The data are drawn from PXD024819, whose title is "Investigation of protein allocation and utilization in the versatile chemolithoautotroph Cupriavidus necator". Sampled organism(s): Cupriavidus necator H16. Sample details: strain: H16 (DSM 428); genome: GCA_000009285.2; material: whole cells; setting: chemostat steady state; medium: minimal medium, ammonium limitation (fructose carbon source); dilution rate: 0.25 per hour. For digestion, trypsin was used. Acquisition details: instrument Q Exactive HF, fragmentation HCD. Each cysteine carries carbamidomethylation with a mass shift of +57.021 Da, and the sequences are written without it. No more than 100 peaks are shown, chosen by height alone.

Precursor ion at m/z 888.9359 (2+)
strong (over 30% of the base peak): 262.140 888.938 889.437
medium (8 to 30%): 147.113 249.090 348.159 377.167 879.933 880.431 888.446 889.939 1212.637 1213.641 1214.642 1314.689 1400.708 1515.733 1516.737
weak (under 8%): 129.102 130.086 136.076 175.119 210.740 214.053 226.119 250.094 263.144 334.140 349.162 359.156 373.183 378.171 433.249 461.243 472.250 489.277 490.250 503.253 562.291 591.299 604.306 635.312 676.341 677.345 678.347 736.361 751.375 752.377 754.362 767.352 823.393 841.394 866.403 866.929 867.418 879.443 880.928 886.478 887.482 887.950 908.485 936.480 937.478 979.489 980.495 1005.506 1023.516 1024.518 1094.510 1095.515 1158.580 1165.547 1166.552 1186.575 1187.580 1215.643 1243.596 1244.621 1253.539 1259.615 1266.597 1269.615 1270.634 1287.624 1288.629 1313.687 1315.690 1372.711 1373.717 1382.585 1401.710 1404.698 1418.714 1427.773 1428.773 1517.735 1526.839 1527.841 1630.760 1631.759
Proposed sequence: RTDVYTSLSYTLN(+0.98)DK (0.99)
Modified residues: deamidation on N13; Formula: C77H121N19O29; Precursor mass error: -0.3 ppm; Matched intensity: 66%; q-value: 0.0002; Species: Cupriavidus necator; Observed mass: 1775.857 Da; Residues whose order the peaks leave open: R1-D3
Explained peaks: 888.938 [p(2+)], 889.437 [p(2+) 13C], 262.140 [y2], 1515.733 [b13], 377.167 [y3], 1516.737 [b13 13C], 1400.708 [b12], 879.933 [p-H2O(2+)], 889.939 [p(2+) 13C2], 880.431 [p-H2O(2+) 13C], 147.113 [y1], 373.183 [b3], 1287.624 [b11], 1401.710 [b12 13C], 490.250 [y4], 1630.760 [b14], 1372.711 [a12], 1186.575 [b10], 936.480 [b8], 1023.516 [b9], 591.299 [y5], 129.102 [y1-H2O], 136.076 [Y immonium], 1288.629 [b11 13C], 130.086 [y1-NH3], 635.312 [b5], 1269.615 [b11-H2O], 1158.580 [a10], 1187.580 [b10 13C], 880.928 [p-H2O(2+) 13C2], 1631.759 [b14 13C], 1373.717 [a12 13C], 841.394 [y7], 736.361 [b6], 754.362 [y6], 823.393 [b7], 1517.735 [b13 13C2], 908.485 [a8], 472.250 [b4], 1005.506 [b9-H2O], 263.144 [y2 13C], 1024.518 [b9 13C], 937.478 [b8 13C], 378.171 [y3 13C], 1404.698 [y12], 503.253 [b9-H2O(2+)], 359.156 [y3-H2O]